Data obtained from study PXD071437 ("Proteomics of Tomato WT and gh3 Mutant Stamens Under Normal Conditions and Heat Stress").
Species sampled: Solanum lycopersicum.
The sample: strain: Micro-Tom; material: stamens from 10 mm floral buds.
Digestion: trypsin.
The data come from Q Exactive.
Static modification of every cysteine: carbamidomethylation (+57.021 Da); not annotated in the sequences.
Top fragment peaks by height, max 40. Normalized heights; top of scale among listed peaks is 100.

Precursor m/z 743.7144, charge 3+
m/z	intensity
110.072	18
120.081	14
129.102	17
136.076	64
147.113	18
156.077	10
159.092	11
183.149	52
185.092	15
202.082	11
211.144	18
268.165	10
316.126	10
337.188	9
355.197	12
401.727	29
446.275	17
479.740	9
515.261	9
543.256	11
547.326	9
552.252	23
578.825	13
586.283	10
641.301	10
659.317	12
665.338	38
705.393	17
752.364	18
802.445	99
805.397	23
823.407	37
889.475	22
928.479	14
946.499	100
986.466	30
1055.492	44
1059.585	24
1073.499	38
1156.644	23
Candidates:
1. SNNVHLSAYSPLGSPGTTWLK, probability 99%
Mods: none
Formula: C100H153N27O31
Monoisotopic mass: 2228.1226 Da
Mass error: -0.5 ppm
Share of listed intensity explained: 91%
Bonds covered: 16 of 20
Protein match: NADP-dependent oxidoreductase domain-containing protein (LOC101256514, A0A3Q7I069)
Organism: Solanum lycopersicum
Measured neutral mass: 2228.121 Da
Residues whose order the peaks leave open: S1-N2, V4-H5, G16-T17, W19-L20
Assignments:
  147.113 y1 +K
  446.275 y3 +WL
  547.326 y4 +T
  705.393 y6 +GT
  802.445 y7 +P
  401.727 y7(2+)
  889.475 y8 +S
  946.499 y9 +G
  1059.585 y10 +L
  1156.644 y11 +P
  578.825 y11(2+)
  202.082 b2 +SN
  316.126 b3 +N
  552.252 b5 +VH
  665.338 b6 +L
  752.364 b7 +S
  823.407 b8 +A
  986.466 b9 +Y
  1073.499 b10 +S
  129.102 y1-18
  928.479 y9-18
  805.397 b8-18
  1055.492 b10-18
  183.149 internal PL-28
  185.092 internal SP
  211.144 internal PL
  268.165 internal PLG
  355.197 internal SPLG
  543.256 internal PGTTW
  110.072 imm(H)
  136.076 imm(Y)
  159.092 imm(W)